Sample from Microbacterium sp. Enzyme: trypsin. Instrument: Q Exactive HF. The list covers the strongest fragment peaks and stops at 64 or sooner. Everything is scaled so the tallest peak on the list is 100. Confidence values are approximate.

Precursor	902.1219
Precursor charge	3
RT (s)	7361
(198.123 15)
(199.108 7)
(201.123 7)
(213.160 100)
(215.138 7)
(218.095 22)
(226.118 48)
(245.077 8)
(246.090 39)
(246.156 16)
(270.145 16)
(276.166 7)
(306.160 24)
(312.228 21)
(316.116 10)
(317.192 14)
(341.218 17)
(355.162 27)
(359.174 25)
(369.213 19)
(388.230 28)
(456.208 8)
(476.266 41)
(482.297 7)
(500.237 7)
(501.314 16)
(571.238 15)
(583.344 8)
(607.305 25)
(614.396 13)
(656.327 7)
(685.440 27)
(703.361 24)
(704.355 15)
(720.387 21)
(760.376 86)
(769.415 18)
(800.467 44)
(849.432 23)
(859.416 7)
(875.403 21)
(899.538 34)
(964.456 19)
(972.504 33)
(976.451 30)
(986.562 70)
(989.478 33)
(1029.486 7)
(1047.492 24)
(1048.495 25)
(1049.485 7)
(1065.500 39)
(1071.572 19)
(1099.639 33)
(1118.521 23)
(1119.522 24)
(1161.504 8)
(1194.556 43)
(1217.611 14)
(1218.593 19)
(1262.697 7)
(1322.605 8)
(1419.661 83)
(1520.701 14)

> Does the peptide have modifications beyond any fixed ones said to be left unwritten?
The answer is no.

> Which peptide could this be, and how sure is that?
VLVFDEPTAVLTPQETDELMGIMR (99%)

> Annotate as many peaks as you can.
mz,ion
213.160,b2
270.145,internal PTA
306.160,y2
312.228,b3
355.162,internal PQE
369.213,internal PTAV
456.208,internal TPQE
476.266,y4
482.297,internal PTAVL
571.238,internal PQETD
583.344,internal PTAVLT
607.305,y5
703.361,b6
720.387,y6
849.432,y7
964.456,y8
972.504,b9
1047.492,y9-H2O
1048.495,y9-H2O 13C
1065.500,y9
1071.572,b10
1194.556,y10
1322.605,y11
1419.661,y12
1520.701,y13
Probable co-eluting peptide: LADEAVGLGGSTAAETYLSVDALLAAAR, charge 3, m/z 902.47; its peaks: y2 246.156, y3 317.192, y4 388.230, b5 500.237, y5 501.314, y6 614.396, b7 656.327, y7 685.440, y8 800.467, y10 986.562